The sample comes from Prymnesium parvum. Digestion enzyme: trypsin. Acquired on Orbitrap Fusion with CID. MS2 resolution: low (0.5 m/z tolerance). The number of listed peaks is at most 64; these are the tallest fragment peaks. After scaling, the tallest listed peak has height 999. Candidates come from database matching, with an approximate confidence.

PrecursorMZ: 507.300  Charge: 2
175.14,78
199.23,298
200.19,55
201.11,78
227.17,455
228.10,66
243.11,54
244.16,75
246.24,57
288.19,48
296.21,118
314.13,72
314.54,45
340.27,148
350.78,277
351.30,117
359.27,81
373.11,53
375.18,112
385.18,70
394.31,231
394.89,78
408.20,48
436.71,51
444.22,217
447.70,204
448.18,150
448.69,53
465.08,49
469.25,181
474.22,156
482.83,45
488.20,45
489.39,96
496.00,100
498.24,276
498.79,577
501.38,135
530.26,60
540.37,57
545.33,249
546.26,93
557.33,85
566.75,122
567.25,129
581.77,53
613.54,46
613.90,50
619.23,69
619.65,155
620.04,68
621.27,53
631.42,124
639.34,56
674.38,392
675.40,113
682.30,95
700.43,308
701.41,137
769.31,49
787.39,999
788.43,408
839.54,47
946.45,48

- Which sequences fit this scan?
  LLLEADLAR
Est. probability: 99%

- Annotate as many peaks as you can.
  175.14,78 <y1>
199.23,298 <a2>
200.19,55 <unknown>
201.11,78 <unknown>
227.17,455 <b2>
228.10,66 <unknown>
243.11,54 <unknown>
244.16,75 <unknown>
246.24,57 <y2>
288.19,48 <unknown>
296.21,118 <unknown>
314.13,72 <unknown>
314.54,45 <unknown>
340.27,148 <b3>
350.78,277 <unknown>
351.30,117 <unknown>
359.27,81 <y3>
373.11,53 <unknown>
375.18,112 <unknown>
385.18,70 <unknown>
394.31,231 <y7++>
394.89,78 <unknown>
408.20,48 <unknown>
436.71,51 <unknown>
444.22,217 <unknown>
447.70,204 <unknown>
448.18,150 <unknown>
448.69,53 <unknown>
465.08,49 <unknown>
469.25,181 <b4>
474.22,156 <y4>
482.83,45 <unknown>
488.20,45 <unknown>
489.39,96 <unknown>
496.00,100 <unknown>
498.24,276 <prec-H2O++>
498.79,577 <unknown>
501.38,135 <unknown>
530.26,60 <unknown>
540.37,57 <b5>
545.33,249 <y5>
546.26,93 <y5 iso1>
557.33,85 <unknown>
566.75,122 <unknown>
567.25,129 <unknown>
581.77,53 <unknown>
613.54,46 <unknown>
613.90,50 <unknown>
619.23,69 <unknown>
619.65,155 <unknown>
620.04,68 <unknown>
621.27,53 <unknown>
631.42,124 <unknown>
639.34,56 <unknown>
674.38,392 <y6>
675.40,113 <y6 iso1>
682.30,95 <unknown>
700.43,308 <unknown>
701.41,137 <unknown>
769.31,49 <unknown>
787.39,999 <y7>
788.43,408 <y7 iso1>
839.54,47 <b8>
946.45,48 <unknown>